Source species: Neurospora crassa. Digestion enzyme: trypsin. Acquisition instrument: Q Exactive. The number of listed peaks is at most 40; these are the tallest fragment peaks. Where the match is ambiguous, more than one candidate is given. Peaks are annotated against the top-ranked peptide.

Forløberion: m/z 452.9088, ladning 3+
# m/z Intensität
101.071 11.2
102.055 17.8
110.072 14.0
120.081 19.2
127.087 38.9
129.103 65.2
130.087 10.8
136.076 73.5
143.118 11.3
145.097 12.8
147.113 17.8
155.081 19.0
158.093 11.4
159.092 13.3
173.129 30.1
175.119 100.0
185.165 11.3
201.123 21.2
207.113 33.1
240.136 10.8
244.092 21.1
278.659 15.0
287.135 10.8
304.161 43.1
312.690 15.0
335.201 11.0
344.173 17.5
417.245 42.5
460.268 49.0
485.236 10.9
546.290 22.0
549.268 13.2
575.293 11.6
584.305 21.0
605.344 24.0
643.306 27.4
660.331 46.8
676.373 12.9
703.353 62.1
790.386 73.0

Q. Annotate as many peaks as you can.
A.
175.12,y1 +R
304.16,y2 +E
417.25,y3 +I
546.29,y4 +E
660.33,y5 +N
155.08,b2 +GP
485.24,b5 +SKD
584.31,b6 +V
158.09,y1-NH3
287.14,y2-NH3
643.31,y5-NH3
127.09,a2
102.06,imm. E

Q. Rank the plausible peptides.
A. GPSKDVLNEIER
How sure: 99%

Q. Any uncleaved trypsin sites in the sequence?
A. Missed cleavages: 1; C-terminal to K4.

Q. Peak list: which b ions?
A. b2, b5 and b6.